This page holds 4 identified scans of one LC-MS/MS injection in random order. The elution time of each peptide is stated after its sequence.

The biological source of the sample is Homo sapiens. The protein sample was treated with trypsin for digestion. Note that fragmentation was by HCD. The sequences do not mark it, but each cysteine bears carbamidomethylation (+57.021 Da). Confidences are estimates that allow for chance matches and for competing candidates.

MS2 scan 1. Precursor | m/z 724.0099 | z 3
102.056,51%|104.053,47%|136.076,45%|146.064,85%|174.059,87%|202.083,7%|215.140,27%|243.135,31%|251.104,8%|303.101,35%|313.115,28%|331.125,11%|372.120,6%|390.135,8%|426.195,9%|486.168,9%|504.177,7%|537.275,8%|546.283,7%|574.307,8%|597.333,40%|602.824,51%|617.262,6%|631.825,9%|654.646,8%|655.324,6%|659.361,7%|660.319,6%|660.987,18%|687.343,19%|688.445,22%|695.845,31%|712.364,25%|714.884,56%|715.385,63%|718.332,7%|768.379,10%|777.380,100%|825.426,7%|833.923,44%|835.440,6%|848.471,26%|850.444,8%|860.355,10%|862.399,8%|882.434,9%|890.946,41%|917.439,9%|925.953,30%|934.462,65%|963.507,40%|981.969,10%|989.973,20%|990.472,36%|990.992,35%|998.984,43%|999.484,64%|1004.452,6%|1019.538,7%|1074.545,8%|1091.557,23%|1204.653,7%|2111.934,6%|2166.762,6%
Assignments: y5 at 688.445 | y9^2 at 574.307 | y10^2 at 631.825 | y11^2 at 695.845 | y12^2 at 777.380 | y13^2 at 833.923 | y14^2 at 890.946 | y15^2 at 934.462 | y16^2 at 998.984 | b1 at 174.059 | b2 at 303.101 | b3 at 390.135 | b4 at 504.177 | b5 at 617.262 | y11-NH3^2 at 687.343 | y12-H2O^2 at 768.379 | y14-NH3^2 at 882.434 | y15-NH3^2 at 925.953 | y16-H2O^2 at 989.973 | y16-NH3^2 at 990.472 | b3-H2O at 372.120 | b4-H2O at 486.168 | a1 at 146.064 | precursor-NH3^3 at 718.332 | internal SN at 202.083 | internal ESN-H2O at 313.115 | internal ESN at 331.125 | E immonium at 102.056 | M immonium at 104.053 | Y immonium at 136.076 | y16^2 13C at 999.484
Best candidate: (+42.01)-MESNLYQDQSEDKREKK (firm)
RT (min): 29.0

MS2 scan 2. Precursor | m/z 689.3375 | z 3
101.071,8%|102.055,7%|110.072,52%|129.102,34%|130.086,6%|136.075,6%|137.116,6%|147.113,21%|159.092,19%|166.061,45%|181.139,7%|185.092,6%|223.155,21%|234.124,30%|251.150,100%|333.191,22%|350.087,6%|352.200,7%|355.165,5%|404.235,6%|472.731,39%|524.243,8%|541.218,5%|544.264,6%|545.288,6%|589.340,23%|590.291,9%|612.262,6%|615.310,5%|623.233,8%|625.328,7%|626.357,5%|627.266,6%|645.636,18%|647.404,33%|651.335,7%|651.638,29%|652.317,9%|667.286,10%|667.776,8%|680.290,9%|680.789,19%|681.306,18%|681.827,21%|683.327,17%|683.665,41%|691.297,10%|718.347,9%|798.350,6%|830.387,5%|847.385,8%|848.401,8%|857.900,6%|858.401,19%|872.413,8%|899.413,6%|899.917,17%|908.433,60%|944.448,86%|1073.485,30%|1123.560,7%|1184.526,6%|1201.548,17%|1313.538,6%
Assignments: y1 at 147.113 | y2 at 333.191 | y3 at 404.235 | y5 at 590.291 | y6 at 718.347 | y7 at 847.385 | y8 at 944.448 | y8^2 at 472.731 | y9 at 1073.485 | y10 at 1201.548 | y15^2 at 857.900 | y16^2 at 908.433 | y17^3 at 651.638 | b2 at 251.150 | b3 at 352.200 | b5 at 524.243 | y1-H2O at 129.102 | y1-NH3 at 130.086 | y10-NH3 at 1184.526 | y16-H2O^2 at 899.413 | y16-NH3^2 at 899.917 | b16-H2O^2 at 858.401 | a2 at 223.155 | precursor-H2O^3 at 683.327 | precursor-NH3^3 at 683.665 | internal PEQGEA at 612.262 | Q immonium at 101.071 | E immonium at 102.055 | H immonium at 110.072 | W immonium at 159.092
Best candidate: IHTGDKNVQEPEQGEAWK (firm)
RT (min): 27.3

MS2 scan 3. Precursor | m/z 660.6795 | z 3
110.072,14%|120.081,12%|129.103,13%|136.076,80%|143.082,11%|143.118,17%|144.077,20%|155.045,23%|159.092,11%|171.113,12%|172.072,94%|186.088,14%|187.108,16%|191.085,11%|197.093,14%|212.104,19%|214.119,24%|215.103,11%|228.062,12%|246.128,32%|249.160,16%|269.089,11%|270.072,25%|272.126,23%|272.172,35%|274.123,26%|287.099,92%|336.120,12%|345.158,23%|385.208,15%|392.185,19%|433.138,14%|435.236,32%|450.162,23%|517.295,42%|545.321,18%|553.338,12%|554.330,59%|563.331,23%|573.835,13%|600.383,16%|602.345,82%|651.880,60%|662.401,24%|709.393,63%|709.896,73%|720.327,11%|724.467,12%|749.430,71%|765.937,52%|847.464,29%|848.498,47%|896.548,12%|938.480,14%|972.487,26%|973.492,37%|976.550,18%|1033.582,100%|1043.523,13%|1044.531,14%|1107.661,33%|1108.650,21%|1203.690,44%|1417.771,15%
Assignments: y2 at 272.172 | y3 at 435.236 | y4 at 563.331 | y5 at 662.401 | y6 at 749.430 | y7 at 848.498 | y8 at 976.550 | y9 at 1033.582 | y9^2 at 517.295 | y10^2 at 573.835 | y11 at 1203.690 | y11^2 at 602.345 | y12^2 at 651.880 | y13 at 1417.771 | y13^2 at 709.393 | y14^2 at 765.937 | y15^2 at 847.464 | b2 at 172.072 | b3 at 287.099 | b4 at 450.162 | y4-H2O at 545.321 | b2-NH3 at 155.045 | b3-H2O at 269.089 | b3-NH3 at 270.072 | b4-NH3 at 433.138 | a2 at 144.077 | internal GI-CO at 143.118 | internal GI at 171.113 | internal GQ at 186.088 | internal VS at 187.108 | internal DV at 215.103 | internal DVG at 272.126 | internal GDY at 336.120 | internal LDVG at 385.208 | internal DYL at 392.185 | Y immonium at 136.076 | y13^2 13C at 709.896
Best candidate: NGDYLDVGIGQVSVKYPR (firm)
RT (min): 66.4

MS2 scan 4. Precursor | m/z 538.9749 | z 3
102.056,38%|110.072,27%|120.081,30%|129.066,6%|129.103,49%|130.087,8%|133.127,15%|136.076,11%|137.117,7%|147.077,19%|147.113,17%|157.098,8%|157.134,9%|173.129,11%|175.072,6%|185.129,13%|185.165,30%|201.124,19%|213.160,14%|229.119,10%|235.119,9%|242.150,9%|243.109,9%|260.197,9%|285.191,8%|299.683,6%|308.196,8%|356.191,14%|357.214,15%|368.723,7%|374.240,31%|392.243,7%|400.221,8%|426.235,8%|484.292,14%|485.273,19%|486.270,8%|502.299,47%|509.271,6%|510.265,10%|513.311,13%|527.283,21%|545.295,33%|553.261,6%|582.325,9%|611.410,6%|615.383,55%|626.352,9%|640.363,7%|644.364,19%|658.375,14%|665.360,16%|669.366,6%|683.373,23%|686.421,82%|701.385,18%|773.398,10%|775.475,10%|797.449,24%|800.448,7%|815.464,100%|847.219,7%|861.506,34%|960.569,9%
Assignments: y1 at 147.113 | y2 at 260.197 | y3 at 374.240 | y4 at 502.299 | y5 at 615.383 | y5^2 at 308.196 | y6 at 686.421 | y7 at 815.464 | b1 at 157.098 | b2 at 285.191 | b3 at 400.221 | b6 at 701.385 | b7 at 800.448 | y1-NH3 at 130.087 | y3-NH3 at 357.214 | y4-H2O at 484.292 | y4-NH3 at 485.273 | y5-NH3^2 at 299.683 | y7-H2O at 797.449 | b5-H2O at 582.325 | b6-H2O at 683.373 | a1 at 129.103 | internal AL-CO at 157.134 | internal LS-CO at 173.129 | internal AL at 185.129 | internal LS at 201.124 | internal DL at 229.119 | internal LQ at 242.150 | internal QN at 243.109 | internal LQN at 356.191 | E immonium at 102.056
Best candidate: (+43.01)-IKDLSTVEALQNLK (firm)
RT (min): 77.8